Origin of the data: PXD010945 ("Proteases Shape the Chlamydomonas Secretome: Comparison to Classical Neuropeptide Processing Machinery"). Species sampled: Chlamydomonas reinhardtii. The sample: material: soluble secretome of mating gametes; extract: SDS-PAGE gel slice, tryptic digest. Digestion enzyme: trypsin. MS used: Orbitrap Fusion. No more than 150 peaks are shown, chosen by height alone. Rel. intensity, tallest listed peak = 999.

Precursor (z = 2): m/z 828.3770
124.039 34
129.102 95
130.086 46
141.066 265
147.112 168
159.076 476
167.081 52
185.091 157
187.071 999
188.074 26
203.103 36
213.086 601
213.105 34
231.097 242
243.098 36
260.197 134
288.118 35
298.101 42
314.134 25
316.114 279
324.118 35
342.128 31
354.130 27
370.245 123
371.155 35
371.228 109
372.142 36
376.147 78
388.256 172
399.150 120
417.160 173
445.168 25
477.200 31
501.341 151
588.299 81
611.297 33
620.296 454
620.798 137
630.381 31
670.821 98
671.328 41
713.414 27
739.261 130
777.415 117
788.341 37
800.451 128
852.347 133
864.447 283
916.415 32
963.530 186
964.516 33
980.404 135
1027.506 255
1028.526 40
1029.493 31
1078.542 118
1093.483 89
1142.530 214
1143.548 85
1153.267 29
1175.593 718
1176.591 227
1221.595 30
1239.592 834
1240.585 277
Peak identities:
- 147.112: y1 +K
- 260.197: y2 +L
- 388.256: y3 +Q
- 501.341: y4 +I
- 630.381: y5 +E
- 777.415: y6 +M(+15.99)
- 864.447: y7 +S
- 1027.506: y8 +Y
- 1142.530: y9 +D
- 1239.592: y10 +P
- 620.296: y10++
- 670.821: y11++ +T
- 187.071: b2 +GE
- 316.114: b3 +E
- 417.160: b4 +T
- 129.102: y1-H2O
- 130.086: y1-NH3
- 370.245: y3-H2O
- 371.228: y3-NH3
- 713.414: y6-CH4SO
- 800.451: y7-CH4SO
- 1078.542: y9-CH4SO
- 1175.593: y10-CH4SO
- 588.299: y10-CH4SO++
- 611.297: y10-H2O++
- 298.101: b3-H2O
- 399.150: b4-H2O
- 159.076: a2
- 288.118: a3
- 185.091: int(PD-CO)
- 203.103: int(ET-CO)
- 213.086: int(PD)
- 231.097: int(ET)
- 314.134: int(TPD)
- 376.147: int(PDY)
- 477.200: int(TPDY)
- 739.261: int(PDYSM(+15.99)E)
- 188.074: b2 M+1
- 620.798: y10++ M+1
- 671.328: y11++ M+1
- 1176.591: y10-CH4SO M+1
- 1240.585: y10 M+1
Sequences that fit:
- GEETPDYSM(+15.99)EIQLK (prob. 99%)
Mods: oxidation on M9; Precursor error: -0.1 ppm; Matched intensity: 85%; Bonds covered: 12 of 13; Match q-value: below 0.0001; Protein: 3'(2'),5'-bisphosphate nucleotidase 1 (CHLRE_08g376100v5, A0A2K3DHQ7); Protein positions: 10-23; Species: Chlamydomonas reinhardtii